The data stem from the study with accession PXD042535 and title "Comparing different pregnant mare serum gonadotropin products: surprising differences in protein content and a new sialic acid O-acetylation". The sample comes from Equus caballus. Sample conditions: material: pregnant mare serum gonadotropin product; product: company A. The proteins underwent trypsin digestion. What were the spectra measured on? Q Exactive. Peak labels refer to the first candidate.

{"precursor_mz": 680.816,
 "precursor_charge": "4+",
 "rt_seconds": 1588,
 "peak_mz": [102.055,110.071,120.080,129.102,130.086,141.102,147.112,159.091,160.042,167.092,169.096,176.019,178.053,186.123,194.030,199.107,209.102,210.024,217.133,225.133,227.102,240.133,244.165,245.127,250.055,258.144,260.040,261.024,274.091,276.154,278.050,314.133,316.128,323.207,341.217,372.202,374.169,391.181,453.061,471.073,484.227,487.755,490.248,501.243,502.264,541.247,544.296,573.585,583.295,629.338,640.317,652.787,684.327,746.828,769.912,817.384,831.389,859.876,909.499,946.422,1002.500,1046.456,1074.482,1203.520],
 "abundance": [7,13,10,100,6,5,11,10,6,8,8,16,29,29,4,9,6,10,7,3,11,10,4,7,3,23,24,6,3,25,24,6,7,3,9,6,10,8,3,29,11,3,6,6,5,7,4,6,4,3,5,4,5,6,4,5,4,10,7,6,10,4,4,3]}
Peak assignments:
- 147.112: y(1) +K
- 276.154: y(2) +E
- 391.181: y(3) +D
- 490.248: y(4) +V
- 684.327: y(5) +H[Carbamidomethyl]
- 831.389: y(6) +F
- 946.422: y(7) +D
- 1074.482: y(8) +Q
- 1203.520: y(9) +E
- 652.787: y(10)^2 +T
- 746.828: y(12)^2 +ST
- 859.876: y(14)^2 +PE
- 573.585: y(14)^3
- 1046.456: y(17)^2 +PFE
- 186.123: b(2) +GK
- 372.202: b(3) +W
- 501.243: b(4) +E
- 629.338: b(5) +K
- 1002.500: b(8) +PFE
- 129.102: y(1)-H2O
- 130.086: y(1)-NH3
- 258.144: y(2)-H2O
- 169.096: b(2)-NH3
- 314.133: PES internal
- 374.169: PFE internal
- 502.264: EKPF internal
- 102.055: imm. E
- 110.071: imm. H
- 120.080: imm. F
- 159.091: imm. W
Leading candidate: GKWEKPFEPESTTEQDFH[Carbamidomethyl]VDEK, probable
Monoisotopic mass: 2719.2402 Da
Matched intensity: 54%
Observed mass: 2719.235 Da